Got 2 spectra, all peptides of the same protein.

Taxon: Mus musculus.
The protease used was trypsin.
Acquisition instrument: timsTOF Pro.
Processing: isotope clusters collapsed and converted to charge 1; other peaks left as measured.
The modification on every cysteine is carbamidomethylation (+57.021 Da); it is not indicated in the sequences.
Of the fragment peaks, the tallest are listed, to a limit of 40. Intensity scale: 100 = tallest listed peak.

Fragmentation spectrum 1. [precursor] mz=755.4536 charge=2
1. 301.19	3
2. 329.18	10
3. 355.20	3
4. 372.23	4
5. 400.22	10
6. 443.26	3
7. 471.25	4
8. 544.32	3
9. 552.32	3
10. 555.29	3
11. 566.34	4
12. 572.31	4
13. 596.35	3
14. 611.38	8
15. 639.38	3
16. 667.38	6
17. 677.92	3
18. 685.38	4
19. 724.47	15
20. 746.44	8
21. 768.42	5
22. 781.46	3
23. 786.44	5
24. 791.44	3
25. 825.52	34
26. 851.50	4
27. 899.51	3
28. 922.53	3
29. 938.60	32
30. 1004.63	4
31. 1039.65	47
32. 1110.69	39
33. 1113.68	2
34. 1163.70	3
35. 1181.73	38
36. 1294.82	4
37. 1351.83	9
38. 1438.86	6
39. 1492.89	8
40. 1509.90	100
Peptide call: ASGLAATITITHLLK (almost certain)
Annotation: 611.38 [y5], 724.47 [y6], 825.52 [y7], 938.60 [y8], 1039.65 [y9], 1110.69 [y10], 1181.73 [y11], 1294.82 [y12], 1351.83 [y13], 1438.86 [y14], 329.18 [b4], 400.22 [b5], 471.25 [b6], 572.31 [b7], 685.38 [b8], 786.44 [b9], 899.51 [b10], 1163.70 [y11-H2O], 667.38 [b8-H2O], 768.42 [b9-H2O], 301.19 [a4], 372.23 [a5], 746.44 [p-H2O 2+], 1509.90 [p]

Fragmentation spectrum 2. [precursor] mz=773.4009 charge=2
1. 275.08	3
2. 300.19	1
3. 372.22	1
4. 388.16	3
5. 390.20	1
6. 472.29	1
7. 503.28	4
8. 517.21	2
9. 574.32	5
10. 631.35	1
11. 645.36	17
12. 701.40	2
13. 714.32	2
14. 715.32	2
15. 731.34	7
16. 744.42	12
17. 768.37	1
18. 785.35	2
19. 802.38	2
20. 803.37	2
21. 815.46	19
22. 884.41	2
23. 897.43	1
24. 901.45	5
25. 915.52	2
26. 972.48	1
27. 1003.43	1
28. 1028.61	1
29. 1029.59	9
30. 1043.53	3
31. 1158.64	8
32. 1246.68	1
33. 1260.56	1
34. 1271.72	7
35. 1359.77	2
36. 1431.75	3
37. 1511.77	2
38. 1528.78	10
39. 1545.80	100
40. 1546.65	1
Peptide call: NCLEK(hib)AVAALDGAK (highly likely)
Annotation: 390.20 [y4], 503.28 [y5], 574.32 [y6], 645.36 [y7], 744.42 [y8], 815.46 [y9], 1029.59 [y10], 1158.64 [y11], 1271.72 [y12], 1431.75 [y13], 275.08 [b2], 388.16 [b3], 517.21 [b4], 731.34 [b5], 802.38 [b6], 901.45 [b7], 972.48 [b8], 1043.53 [b9], 714.32 [b5-NH3], 785.35 [b6-NH3], 884.41 [b7-NH3], 1545.80 [p]

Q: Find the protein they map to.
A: Cystathionine gamma-lyase (Cth, Q8VCN5).

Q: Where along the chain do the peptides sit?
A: NCLEKAVAALDGAK (68-81), ASGLAATITITHLLK (87-101).

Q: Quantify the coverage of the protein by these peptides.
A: That is 29 of 398 residues, so 7%.